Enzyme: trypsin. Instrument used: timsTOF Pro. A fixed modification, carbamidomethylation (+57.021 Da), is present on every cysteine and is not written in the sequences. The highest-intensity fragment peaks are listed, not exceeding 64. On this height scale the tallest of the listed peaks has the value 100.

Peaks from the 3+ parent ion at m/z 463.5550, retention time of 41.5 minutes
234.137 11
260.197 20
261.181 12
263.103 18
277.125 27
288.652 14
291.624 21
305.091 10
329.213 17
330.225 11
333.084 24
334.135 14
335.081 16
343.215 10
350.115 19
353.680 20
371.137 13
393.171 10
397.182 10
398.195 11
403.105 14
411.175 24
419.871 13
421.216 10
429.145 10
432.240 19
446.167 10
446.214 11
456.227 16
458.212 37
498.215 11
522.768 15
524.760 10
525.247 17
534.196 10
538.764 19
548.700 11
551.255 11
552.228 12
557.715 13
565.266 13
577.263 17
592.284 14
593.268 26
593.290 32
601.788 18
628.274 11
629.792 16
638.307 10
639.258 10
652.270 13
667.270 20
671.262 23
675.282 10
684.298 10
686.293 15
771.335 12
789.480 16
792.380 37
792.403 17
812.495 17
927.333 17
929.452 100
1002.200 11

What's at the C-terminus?
K, that is, lysine.

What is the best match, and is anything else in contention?
WCLHSICGDLK
Assignment confidence: secure, 99%

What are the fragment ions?
260.197: y2 | 432.240: y4 | 456.227: y8-H2O^2 | 498.215: int CLHS | 592.284: y5 | 593.268: y10-NH3^2 | 601.788: y10^2 | 684.298: b5 | 792.403: y7 | 929.452: y8

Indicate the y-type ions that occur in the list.
y2, y4, y5, y7, y8 and y10.

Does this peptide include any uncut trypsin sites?
No site was missed.

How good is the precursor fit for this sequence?
m/z (calc) = 463.5532; error = +4.0 ppm.